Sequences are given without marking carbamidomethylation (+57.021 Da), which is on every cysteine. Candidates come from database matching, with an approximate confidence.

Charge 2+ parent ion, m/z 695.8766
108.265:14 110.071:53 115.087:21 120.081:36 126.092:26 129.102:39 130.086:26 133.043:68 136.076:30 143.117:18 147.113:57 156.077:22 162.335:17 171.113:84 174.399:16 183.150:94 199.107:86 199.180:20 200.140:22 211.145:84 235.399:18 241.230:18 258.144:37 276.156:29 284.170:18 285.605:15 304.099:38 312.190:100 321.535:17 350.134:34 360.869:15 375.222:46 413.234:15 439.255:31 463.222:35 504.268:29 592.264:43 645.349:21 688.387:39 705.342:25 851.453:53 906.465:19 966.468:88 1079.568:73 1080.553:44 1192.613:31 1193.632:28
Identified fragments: y1-H2O 129.102, y1-NH3 130.086, imm Y 136.076, y1 147.113, a2 171.113, int(PL-CO) 183.150, b2 199.107, int(PL) 211.145, y2-H2O 258.144, y2 276.156, b3 312.190, int(DYA) 350.134, y3 375.222, int(PLLD) 439.255, int(LDYA) 463.222, y4 504.268, y11^2+ 645.349, y6 688.387, y7 851.453, y8 966.468, y9 1079.568
Proposed peptides:
#1 TPLLDYALEVEK - 99%
Formula: C64H103N13O21
Explained intensity: 62%
Backbone bonds with an ion: 10 of 11
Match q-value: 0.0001
Protein: ATP-citrate synthase (ACLY, P53396)
Protein's organism: Homo sapiens
Measured neutral mass: 1389.739 Da
Order taken from the database: A7-L8

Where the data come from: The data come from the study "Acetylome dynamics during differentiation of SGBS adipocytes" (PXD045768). Sample from Homo sapiens. Sample conditions: strain: SGBS; material: differentiating adipocytes (cells); treatment: adipogenic differentiation; extract: acetyl-lysine immunoaffinity enriched peptides. Digested with trypsin. Measured on Q Exactive HF.